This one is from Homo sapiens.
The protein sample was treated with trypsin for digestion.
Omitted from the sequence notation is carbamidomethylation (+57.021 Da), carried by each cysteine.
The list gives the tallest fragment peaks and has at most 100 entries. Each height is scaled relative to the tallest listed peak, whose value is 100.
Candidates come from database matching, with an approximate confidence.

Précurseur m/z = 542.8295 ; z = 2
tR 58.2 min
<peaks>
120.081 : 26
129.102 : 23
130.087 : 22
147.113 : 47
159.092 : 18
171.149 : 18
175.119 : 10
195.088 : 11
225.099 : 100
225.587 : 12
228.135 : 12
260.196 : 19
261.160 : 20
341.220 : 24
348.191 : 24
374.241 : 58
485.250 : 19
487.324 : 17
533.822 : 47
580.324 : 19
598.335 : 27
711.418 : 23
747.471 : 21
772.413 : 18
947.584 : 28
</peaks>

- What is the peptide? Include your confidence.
  HSIFLINIK
Match confidence: very high
Could also be: none

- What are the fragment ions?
  immonium F (120.08), y1-H2O (129.10), y1-NH3 (130.09), y1 (147.11), b2 (225.10), int(IN) (228.14), y2 (260.20), int(IF) (261.16), int(LIN) (341.22), int(SIF) (348.19), y3 (374.24), b4 (485.25), y4 (487.32), precursor-H2O++ (533.82), b5-H2O (580.32), b5 (598.34), b6 (711.42), y6 (747.47), y8 (947.58)

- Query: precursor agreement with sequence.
  theoretical_mz=542.8293; error=+0.4 ppm.